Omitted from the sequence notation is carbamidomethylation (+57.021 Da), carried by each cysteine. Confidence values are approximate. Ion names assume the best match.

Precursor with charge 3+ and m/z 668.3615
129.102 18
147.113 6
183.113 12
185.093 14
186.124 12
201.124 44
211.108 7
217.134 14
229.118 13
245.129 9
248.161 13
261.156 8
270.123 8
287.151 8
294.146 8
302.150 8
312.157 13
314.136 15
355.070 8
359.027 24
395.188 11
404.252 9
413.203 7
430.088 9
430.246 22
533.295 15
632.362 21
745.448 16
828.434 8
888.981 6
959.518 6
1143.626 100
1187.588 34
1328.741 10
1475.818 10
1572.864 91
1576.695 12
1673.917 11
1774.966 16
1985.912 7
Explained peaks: [(129.102, "y1-H2O"), (147.113, "y1"), (185.093, "internal PS"), (186.124, "internal GK"), (201.124, "a2"), (211.108, "b2-H2O"), (217.134, "internal PF-CO"), (229.118, "b2"), (245.129, "internal PF"), (248.161, "y2"), (302.150, "internal PFG"), (312.157, "b3-H2O"), (404.252, "y4"), (413.203, "b4-H2O"), (430.246, "internal PFGK"), (533.295, "y5"), (632.362, "y6"), (745.448, "y7"), (1143.626, "y11"), (1328.741, "y13"), (1475.818, "y14"), (1572.864, "y15"), (1673.917, "y16"), (1774.966, "y17")]
Hits: {"EVTTPFGKPSDVLVEGVTK": "very high, 99%"}
Modifications: none
Molecular formula: C90H147N21O30
Calculated mass: 2002.0623 Da
Error: +0.2 ppm
Intensity explained: 73%
Cleavages seen: 12 of 18
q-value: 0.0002
Protein: S-methyl-5'-thioadenosine phosphorylase (LOC113499273, A0A7E5W4R3)

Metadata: Species listed for the study: Spodoptera frugiperda and Trichoplusia ni. Protease: trypsin. These are deconvoluted peaks, so an ion of higher charge, the precursor included, can appear at its 1+ m/z.